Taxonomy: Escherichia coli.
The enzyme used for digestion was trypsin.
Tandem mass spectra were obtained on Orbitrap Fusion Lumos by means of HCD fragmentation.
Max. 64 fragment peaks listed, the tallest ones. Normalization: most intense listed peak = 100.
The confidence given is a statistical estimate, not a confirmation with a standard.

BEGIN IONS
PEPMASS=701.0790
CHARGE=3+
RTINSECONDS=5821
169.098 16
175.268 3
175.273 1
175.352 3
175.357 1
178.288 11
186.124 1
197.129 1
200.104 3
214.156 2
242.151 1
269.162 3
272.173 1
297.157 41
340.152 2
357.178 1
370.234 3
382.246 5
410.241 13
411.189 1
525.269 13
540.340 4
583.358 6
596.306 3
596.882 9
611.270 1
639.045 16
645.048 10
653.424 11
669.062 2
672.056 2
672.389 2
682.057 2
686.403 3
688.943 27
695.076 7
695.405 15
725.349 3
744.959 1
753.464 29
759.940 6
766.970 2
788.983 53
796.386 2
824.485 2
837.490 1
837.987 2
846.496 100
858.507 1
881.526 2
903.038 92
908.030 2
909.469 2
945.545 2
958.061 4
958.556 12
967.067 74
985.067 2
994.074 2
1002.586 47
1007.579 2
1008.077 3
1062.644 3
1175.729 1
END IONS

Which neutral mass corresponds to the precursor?
That works out to 2100.215 Da: (m/z − 1.00728) × 3.

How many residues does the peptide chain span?
19 amino acid residues.

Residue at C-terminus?
R, that is, arginine.

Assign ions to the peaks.
272.17 -> y2; 583.36 -> y5; 370.23 -> y6²⁺; 540.34 -> y9²⁺; 596.88 -> y10²⁺; 653.42 -> y11²⁺; 688.94 -> y12²⁺; 753.46 -> y13²⁺; 788.98 -> y14²⁺; 846.50 -> y15²⁺; 903.04 -> y16²⁺; 967.07 -> y17²⁺; 645.05 -> y17³⁺; 1002.59 -> y18²⁺; 169.10 -> b2; 297.16 -> b3; 410.24 -> b4; 525.27 -> b5; 596.31 -> b6; 725.35 -> b7; 796.39 -> b8; 909.47 -> b9; 759.94 -> b14²⁺; 1062.64 -> y9-NH3; 1175.73 -> y10-NH3; 837.49 -> y15-H2O²⁺; 837.99 -> y15-NH3²⁺; 958.06 -> y17-H2O²⁺; 958.56 -> y17-NH3²⁺; 994.07 -> y18-NH3²⁺; 269.16 -> a3; 382.25 -> a4; 695.08 -> precursor-H2O³⁺; 695.41 -> precursor-NH3³⁺; 200.10 -> int AQ; 214.16 -> int QL-CO; 242.15 -> int QL; 357.18 -> int QLD

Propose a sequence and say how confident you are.
PAQLDAEALINLLRPLTPR (99%)